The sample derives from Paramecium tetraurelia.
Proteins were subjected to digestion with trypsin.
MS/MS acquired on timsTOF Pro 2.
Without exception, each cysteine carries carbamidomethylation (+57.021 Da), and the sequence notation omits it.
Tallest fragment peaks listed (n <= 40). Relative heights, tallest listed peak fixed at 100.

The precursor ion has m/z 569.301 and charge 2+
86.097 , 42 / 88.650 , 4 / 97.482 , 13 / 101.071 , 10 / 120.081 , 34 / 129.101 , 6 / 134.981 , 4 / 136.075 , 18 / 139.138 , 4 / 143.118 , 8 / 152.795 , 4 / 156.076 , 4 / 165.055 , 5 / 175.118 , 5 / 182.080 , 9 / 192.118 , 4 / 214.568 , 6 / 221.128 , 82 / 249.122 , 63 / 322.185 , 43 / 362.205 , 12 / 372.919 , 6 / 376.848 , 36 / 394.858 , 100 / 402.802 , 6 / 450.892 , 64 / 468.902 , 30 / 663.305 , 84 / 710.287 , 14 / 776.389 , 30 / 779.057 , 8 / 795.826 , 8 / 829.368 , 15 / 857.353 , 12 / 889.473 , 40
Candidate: TFIIPEDFR, 50% or TFILPEDFR, 50%
Measured neutral mass: 1136.587 Da
Ions assigned, assuming the first: 86.097 imm L/I | 120.081 imm F | 175.118 y(1) | 221.128 a(2) | 249.122 b(2) | 322.185 y(2) | 362.205 b(3) | 663.305 y(5) | 776.389 y(6) | 889.473 y(7)